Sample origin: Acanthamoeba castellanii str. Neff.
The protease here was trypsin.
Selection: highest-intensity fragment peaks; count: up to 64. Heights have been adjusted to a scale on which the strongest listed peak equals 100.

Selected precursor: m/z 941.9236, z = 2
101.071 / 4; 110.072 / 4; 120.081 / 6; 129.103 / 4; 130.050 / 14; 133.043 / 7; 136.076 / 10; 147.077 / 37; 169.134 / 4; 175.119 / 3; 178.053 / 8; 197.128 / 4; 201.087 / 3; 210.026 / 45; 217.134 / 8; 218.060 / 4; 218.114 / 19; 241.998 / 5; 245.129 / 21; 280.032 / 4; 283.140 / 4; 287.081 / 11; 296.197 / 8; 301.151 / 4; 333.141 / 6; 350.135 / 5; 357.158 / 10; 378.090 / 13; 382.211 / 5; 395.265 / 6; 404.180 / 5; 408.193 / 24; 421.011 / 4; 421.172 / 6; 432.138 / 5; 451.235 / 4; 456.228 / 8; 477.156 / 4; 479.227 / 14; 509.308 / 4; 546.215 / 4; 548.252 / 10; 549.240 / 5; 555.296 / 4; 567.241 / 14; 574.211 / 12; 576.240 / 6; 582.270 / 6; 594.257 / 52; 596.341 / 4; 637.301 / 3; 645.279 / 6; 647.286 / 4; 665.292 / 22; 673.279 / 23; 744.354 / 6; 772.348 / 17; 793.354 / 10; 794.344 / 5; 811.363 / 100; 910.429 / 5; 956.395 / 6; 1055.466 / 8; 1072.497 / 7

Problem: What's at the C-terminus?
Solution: Residue: glutamine (Q).

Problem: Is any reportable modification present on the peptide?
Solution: Yes: carbamidomethylation on C2 and carbamidomethylation on C3.

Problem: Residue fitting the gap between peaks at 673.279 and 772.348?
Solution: The gap equals 99.069 and corresponds to valine (V), which has a residue mass of 99.068.

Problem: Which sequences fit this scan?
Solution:
- GC[+57.0215]C[+57.0215]PVVVNSVPFYADAQ: 0.99

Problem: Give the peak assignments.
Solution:
- immonium Q, 101.071
- immonium F, 120.081
- y1-17, 130.050
- immonium C(cam), 133.043
- immonium Y, 136.076
- y1, 147.077
- PV-28 internal, 169.134
- PV internal, 197.128
- y2-17, 201.087
- PF-28 internal, 217.134
- b2, 218.060
- y2, 218.114
- PF internal, 245.129
- VNS-18 internal, 283.140
- PVV internal, 296.197
- VNS internal, 301.151
- y3, 333.141
- YAD internal, 350.135
- C[+57.0215]PV internal, 357.158
- b3, 378.090
- PVVV internal, 395.265
- y4, 404.180
- PFY internal, 408.193
- YADA internal, 421.172
- C[+57.0215]PVV internal, 456.228
- PFYA internal, 479.227
- PVVVN internal, 509.308
- a5, 546.215
- y5, 567.241
- b5, 574.211
- PFYAD internal, 594.257
- PVVVNS internal, 596.341
- PFYADA internal, 665.292
- b6, 673.279
- a7, 744.354
- b7, 772.348
- y7-18, 793.354
- y7, 811.363
- y8, 910.429
- b9-17, 956.395
- b10-17, 1055.466
- b10, 1072.497

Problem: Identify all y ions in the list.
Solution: y1, y2, y3, y4, y5, y7 and y8.